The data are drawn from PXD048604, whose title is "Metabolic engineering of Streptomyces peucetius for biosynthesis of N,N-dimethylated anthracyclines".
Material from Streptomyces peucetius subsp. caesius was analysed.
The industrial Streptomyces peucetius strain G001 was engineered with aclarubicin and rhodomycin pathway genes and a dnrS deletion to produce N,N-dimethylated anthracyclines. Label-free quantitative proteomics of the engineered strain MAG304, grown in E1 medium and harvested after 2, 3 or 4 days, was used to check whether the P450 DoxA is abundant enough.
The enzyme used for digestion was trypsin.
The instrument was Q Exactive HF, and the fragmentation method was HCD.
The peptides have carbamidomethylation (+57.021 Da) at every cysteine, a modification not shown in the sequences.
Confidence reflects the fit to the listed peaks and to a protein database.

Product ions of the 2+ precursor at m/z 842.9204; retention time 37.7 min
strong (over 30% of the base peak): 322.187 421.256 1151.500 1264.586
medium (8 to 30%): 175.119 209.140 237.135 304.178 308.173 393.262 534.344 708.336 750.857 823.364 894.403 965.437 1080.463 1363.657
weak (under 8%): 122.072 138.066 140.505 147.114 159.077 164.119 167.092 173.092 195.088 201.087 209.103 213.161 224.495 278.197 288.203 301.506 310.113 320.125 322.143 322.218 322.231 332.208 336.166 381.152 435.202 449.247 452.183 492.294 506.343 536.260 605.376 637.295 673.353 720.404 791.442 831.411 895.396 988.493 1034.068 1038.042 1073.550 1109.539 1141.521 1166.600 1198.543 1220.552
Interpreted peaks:
y1 175.119
y3 435.202
y5 637.295
y6 708.336
y7 823.364
y8 894.403
y9 965.437
y10 1080.463
y11 1151.500
y12 1264.586
y13 1363.657
y14++ 750.857
b3 322.187
b4 421.256
b5 534.344
b6 605.376
b7 720.404
b8 791.442
b3-H2O 304.178
a4 393.262
a5 506.343
AT internal 173.092
AH internal 209.103
HV-CO internal 209.140
VL internal 213.161
HV internal 237.135
AHV internal 308.173
Sequences that fit:
* LAHVLADAADATTMER (99%)
Calculated mass: 1683.8250 Da
Precursor mass error: +0.7 ppm
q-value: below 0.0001
Protein: Histidinol-phosphatase (hisN, A0ABY6IBB6)
Protein's organism: Streptomyces peucetius
Observed mass: 1683.826 Da
Order taken from the database: L1-A2, M14-E15